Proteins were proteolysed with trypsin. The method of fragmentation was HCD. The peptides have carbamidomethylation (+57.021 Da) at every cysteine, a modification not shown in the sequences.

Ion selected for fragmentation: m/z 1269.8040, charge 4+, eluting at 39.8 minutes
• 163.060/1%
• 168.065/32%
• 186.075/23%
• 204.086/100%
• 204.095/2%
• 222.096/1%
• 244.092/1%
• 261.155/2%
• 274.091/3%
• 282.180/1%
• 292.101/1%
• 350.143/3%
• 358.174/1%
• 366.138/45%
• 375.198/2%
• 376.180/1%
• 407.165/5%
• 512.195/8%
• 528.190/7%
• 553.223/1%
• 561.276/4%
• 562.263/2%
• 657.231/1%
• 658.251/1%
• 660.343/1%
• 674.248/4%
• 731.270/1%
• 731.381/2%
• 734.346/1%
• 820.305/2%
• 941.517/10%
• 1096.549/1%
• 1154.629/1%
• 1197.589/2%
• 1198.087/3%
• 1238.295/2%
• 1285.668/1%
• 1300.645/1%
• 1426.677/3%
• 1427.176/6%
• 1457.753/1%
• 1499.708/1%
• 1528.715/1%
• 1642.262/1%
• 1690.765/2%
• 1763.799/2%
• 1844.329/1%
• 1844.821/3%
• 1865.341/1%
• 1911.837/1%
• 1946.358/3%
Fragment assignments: none
Best candidate: unidentified
Precursor neutral mass: 5075.187 Da